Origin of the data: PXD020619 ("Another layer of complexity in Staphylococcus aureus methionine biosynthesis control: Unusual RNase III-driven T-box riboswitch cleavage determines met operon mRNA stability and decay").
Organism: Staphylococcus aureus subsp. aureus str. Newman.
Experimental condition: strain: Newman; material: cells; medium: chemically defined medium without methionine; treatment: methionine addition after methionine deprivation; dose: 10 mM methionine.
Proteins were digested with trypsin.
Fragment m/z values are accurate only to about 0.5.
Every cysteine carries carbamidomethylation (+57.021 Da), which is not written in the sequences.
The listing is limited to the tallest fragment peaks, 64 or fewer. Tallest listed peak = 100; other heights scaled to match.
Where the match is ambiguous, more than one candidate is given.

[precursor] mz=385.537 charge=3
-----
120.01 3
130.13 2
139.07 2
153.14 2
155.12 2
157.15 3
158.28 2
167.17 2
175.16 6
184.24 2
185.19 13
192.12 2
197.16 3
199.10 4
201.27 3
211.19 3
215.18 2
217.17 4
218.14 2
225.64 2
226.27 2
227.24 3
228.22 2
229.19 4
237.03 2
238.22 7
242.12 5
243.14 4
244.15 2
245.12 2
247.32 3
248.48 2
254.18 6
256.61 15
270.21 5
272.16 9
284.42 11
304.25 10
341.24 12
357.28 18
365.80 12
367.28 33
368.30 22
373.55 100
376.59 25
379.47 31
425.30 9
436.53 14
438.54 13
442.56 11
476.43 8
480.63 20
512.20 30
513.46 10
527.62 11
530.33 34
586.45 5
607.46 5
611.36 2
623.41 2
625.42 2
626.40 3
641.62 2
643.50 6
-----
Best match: RLMEISSYR
Estimated probability: 98%
Modifications: none
Chemical formula: C49H83N15O15S
Calculated mass: 1153.5914 Da
Organism: Staphylococcus aureus
Neutral mass: 1153.589 Da
Residues whose order the peaks leave open: R1-L2, M3-E4, S7-Y8
Ion assignments:
-----
120.01 3 ?
130.13 2 ?
139.07 2 ?
153.14 2 ?
155.12 2 ?
157.15 3 ?
158.28 2 ?
167.17 2 ?
175.16 6 y1
184.24 2 ?
185.19 13 ?
192.12 2 ?
197.16 3 ?
199.10 4 ?
201.27 3 ?
211.19 3 ?
215.18 2 ?
217.17 4 ?
218.14 2 ?
225.64 2 ?
226.27 2 ?
227.24 3 ?
228.22 2 ?
229.19 4 ?
237.03 2 ?
238.22 7 ?
242.12 5 ?
243.14 4 ?
244.15 2 ?
245.12 2 ?
247.32 3 ?
248.48 2 ?
254.18 6 ?
256.61 15 y4(2+) or b4-H2O(2+)
270.21 5 b2
272.16 9 ?
284.42 11 ?
304.25 10 y5-H2O(2+)
341.24 12 ?
357.28 18 ?
365.80 12 b6(2+)
367.28 33 ?
368.30 22 ?
373.55 100 ?
376.59 25 ?
379.47 31 precursor-H2O(3+)
425.30 9 y3
436.53 14 ?
438.54 13 ?
442.56 11 ?
476.43 8 ?
480.63 20 ?
512.20 30 y4
513.46 10 ?
527.62 11 ?
530.33 34 b4
586.45 5 ?
607.46 5 ?
611.36 2 ?
623.41 2 ?
625.42 2 ?
626.40 3 ?
641.62 2 ?
643.50 6 b5
-----